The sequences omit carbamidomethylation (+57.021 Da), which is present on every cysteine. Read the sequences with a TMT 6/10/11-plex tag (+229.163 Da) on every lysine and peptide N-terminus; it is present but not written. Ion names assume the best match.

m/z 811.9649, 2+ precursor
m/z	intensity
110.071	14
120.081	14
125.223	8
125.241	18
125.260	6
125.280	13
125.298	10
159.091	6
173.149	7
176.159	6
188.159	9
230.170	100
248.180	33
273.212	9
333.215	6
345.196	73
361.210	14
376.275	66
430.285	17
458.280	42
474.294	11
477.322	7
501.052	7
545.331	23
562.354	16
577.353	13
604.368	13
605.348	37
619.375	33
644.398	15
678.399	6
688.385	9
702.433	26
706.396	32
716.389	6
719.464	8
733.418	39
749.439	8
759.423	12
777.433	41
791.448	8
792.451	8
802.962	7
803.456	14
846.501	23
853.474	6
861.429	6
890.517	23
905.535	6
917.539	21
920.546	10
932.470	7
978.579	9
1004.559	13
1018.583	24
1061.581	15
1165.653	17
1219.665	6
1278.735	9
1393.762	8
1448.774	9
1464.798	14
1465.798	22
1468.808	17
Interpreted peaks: 120.081: Imm-F, 159.091: Imm-W, 230.170: intact tag, 345.196: b1, 376.275: y1, 430.285: a2, 458.280: b2, 545.331: y2-NH3, 562.354: y2, 577.353: a3, 605.348: b3, 619.375: y3, 678.399: a4, 688.385: b4-H2O, 706.396: b4, 716.389: y4-NH3, 733.418: y4, 749.439: a5, 759.423: b5-H2O, 777.433: b5, 802.962: prec-H2O^2, 803.456: prec-NH3^2, 846.501: y5, 890.517: b6, 917.539: y6, 1004.559: b7, 1018.583: y7, 1061.581: b8, 1165.653: y8, 1278.735: y9
Ranked matches:
1. DLFTALNGWK: 0.90
Formula: C71[13C]8H121N15[15N]2O19
Error: -5.0 ppm
Cleavages seen: 9 of 9
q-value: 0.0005
Protein: Grancalcin (GCA, A0A8C4ZW58)
Precursor neutral mass: 1621.915 Da

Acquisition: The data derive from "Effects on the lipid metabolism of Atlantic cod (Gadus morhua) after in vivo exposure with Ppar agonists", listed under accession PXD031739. Origin (species): Gadus morhua. Experimental condition: material: liver. The protease here was trypsin. Which instrument and fragmentation? Q Exactive and HCD.